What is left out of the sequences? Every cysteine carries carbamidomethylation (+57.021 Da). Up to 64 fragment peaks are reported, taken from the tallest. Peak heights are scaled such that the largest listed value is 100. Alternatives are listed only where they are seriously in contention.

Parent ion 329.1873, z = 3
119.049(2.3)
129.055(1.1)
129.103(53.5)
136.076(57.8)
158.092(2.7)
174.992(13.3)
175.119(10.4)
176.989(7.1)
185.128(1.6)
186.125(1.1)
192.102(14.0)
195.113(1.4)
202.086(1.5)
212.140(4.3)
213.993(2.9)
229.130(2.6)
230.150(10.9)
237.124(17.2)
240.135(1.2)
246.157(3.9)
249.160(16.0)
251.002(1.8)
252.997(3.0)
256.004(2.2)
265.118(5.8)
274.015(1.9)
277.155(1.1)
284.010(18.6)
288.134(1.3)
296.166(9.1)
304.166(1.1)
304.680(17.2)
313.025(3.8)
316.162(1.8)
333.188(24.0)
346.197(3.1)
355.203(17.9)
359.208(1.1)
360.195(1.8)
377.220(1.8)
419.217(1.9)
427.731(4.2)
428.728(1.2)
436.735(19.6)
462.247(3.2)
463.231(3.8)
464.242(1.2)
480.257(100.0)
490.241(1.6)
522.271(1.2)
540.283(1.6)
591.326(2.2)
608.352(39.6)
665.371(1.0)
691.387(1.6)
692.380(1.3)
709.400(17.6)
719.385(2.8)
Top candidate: LYTKFSAR
ID confidence: firm, 99%
PTMs: none | Chemical formula: C46H72N12O12 | Monoisotopic mass: 984.5393 Da | Explained intensity: 74% | Protein: 2-hydroxyacyl-CoA lyase 1 (HACL1, Q9UJ83) | Location: 133-140 | Taxon: Homo sapiens | Order taken from the database: none
Peaks accounted for: imm Y (136.076); y1-NH3+ (158.092); y1+ (175.119); int(TK-H2O) (212.140); y2-NH3+ (229.130); int(TK) (230.150); int(YT-CO) (237.124); y2+ (246.157); a2+ (249.160); int(YT) (265.118); b2+ (277.155); y5-NH3++ (296.166); y5++ (304.680); y3-NH3+ (316.162); y3+ (333.188); y6-H2O++ (346.197); y6++ (355.203); int(TKF-H2O) (359.208); b3-H2O+ (360.195); int(TKF) (377.220); y7-H2O++ (427.731); y7++ (436.735); y4-H2O+ (462.247); y4-NH3+ (463.231); y4+ (480.257); int(YTKF) (540.283); y5-NH3+ (591.326); y5+ (608.352); y6-H2O+ (691.387); y6-NH3+ (692.380); y6+ (709.400)

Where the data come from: organism=Homo sapiens. enzyme=trypsin. Fragmentation was done with HCD.